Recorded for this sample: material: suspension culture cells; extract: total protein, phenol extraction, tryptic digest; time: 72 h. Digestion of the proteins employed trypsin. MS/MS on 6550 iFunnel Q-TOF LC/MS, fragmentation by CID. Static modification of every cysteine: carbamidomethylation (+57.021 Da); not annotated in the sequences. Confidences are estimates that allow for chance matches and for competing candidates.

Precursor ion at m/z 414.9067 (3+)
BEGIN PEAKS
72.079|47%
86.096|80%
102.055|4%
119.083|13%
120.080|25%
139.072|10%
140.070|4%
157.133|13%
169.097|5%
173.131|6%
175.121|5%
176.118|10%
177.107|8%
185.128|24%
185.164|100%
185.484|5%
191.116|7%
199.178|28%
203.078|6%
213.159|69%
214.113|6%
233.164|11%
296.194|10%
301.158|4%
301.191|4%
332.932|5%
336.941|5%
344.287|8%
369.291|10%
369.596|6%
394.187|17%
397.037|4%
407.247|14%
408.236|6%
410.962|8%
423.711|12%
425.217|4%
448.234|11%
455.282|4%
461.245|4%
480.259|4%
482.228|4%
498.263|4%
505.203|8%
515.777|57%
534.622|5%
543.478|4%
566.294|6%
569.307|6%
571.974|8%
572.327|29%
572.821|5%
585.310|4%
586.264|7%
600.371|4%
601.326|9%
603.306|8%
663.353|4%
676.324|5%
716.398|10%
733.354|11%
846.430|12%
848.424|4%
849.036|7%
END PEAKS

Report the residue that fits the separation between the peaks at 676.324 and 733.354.
Delta = 57.030; match: glycine (G) (residue mass 57.021).

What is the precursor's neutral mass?
It is 1241.698 Da, since (m/z − 1.00728) × 3 gives that value.

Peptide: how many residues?
It has 11 residues.

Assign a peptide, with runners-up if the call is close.
VIAILGDEEKR, 99%

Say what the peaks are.
72.079 Imm-V, 86.096 Imm-L/I, 102.055 Imm-E, 157.133 int(IA-CO), 175.121 y1, 185.128 int(IA), 185.164 a2, 213.159 b2, 423.711 y7++, 480.259 y8++, 515.777 y9++, 572.327 y10++, 676.324 y5, 733.354 y6, 846.430 y7

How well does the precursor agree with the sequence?
The calculated m/z equals 414.9066; accordingly, the error equals +0.3 ppm.

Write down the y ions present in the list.
y1, y5, y6, y7, y8, y9 and y10.